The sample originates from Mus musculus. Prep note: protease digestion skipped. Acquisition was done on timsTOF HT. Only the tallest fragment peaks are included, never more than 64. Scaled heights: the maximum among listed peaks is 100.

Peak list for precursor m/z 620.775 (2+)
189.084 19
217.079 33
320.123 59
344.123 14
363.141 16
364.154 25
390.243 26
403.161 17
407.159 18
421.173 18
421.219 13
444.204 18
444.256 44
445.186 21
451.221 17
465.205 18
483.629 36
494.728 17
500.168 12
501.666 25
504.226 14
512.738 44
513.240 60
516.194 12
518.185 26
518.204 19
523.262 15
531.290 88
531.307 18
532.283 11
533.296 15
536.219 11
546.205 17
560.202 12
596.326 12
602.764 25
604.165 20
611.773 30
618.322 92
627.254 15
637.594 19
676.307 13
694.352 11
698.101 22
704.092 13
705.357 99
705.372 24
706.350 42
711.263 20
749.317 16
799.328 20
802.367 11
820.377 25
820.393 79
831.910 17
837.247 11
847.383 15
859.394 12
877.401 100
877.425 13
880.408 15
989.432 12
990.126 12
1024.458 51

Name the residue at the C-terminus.
Arginine, written R.

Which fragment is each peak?
444.26,y4
531.29,y5
618.32,y6
705.36,y7
820.38,y8
877.40,y9
1024.46,y10
512.74,y10^2
217.08,b2
364.15,b3
421.17,b4
802.37,y8-H2O
859.39,y9-H2O
504.23,y10-NH3^2
403.16,b4-H2O
518.19,b5-H2O
189.08,a2
611.77,precursor-H2O^2
320.12,internal FGD
407.16,internal FGDS

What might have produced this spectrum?
SEFGDSSSPATR
Chance of being right: 99%

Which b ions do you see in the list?
b2, b3 and b4.